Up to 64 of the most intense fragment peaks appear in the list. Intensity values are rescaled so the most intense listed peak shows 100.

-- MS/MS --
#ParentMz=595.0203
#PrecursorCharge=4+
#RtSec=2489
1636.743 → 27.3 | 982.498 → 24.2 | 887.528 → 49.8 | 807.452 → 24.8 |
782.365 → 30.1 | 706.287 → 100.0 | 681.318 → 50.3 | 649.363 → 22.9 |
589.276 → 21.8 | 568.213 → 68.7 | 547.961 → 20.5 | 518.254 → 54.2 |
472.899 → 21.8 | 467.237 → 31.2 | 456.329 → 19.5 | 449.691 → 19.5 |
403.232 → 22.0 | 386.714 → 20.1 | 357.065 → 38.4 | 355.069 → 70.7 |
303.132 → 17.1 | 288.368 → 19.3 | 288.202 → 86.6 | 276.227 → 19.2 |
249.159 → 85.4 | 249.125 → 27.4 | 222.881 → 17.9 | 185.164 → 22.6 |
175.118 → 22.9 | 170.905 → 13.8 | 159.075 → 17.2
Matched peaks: 175.118: y1, 288.202: y2, 403.232: y3, 518.254: y4, 681.318: y5, 782.365: y6, 706.287: b12^2+, 249.159: a2
Leading candidate: YLADEHDHDLSDLATYDDIR (90%)
Mods: none; Monoisotopic mass: 2376.0506 Da; Mass error: +0.6 ppm; Intensity explained: 42%; Backbone bonds with an ion: 7 of 19; Protein: Primosomal protein (MSMEI_1644, I7G4K7); Position in protein: 303-322; Species: Mycolicibacterium smegmatis; Residues whose order the peaks leave open: Y1-D12, L13-A14

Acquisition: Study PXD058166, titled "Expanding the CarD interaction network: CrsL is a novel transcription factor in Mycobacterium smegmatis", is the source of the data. Sample: Mycolicibacterium smegmatis. Enzyme: trypsin. Acquisition details: instrument Orbitrap Fusion Lumos, fragmentation HCD.